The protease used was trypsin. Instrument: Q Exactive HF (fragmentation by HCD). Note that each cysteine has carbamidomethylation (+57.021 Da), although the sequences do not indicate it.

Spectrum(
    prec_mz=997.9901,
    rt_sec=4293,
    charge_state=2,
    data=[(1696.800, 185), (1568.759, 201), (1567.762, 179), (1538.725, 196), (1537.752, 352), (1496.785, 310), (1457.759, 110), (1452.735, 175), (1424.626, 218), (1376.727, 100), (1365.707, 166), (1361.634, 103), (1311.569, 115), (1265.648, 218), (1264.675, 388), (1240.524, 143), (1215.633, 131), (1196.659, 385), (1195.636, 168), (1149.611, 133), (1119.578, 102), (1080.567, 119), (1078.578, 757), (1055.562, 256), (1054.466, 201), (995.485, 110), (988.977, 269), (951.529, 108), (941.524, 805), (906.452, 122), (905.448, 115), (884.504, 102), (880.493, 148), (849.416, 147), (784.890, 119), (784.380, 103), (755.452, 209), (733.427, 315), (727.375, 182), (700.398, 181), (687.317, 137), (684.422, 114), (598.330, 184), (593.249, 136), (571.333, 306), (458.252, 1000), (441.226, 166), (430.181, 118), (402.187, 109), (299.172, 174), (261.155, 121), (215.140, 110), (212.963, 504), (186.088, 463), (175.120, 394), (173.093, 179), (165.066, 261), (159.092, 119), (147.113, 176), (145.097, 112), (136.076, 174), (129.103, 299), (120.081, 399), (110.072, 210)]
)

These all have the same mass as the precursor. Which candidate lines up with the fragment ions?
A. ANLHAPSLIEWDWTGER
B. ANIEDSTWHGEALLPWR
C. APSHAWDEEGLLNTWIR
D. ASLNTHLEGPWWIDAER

Choice B (ANIEDSTWHGEALLPWR). Totals of matched b and y ions: 5 for A, 22 for B, 1 for C and 1 for D.

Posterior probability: 0.99
Assigned peaks: y3 458.252; y8 941.524; y9 1078.578; b2 186.088; y1 175.120; y10 1264.675; b14 1537.752; y4 571.333; precursor-H2O^2+ 988.977; b13 1424.626; Imm-H 110.072; y6 755.452; y13 M+1 1568.759; b9 1054.466; y14 1696.800; y13 1567.762; y12 1452.735; b3 299.172; y3-NH3 441.226; y11 1365.707; b11 1240.524; Imm-W 159.092; y15^2+ 905.448; b12 1311.569; y5 684.422; y13^2+ 784.380; y7 884.504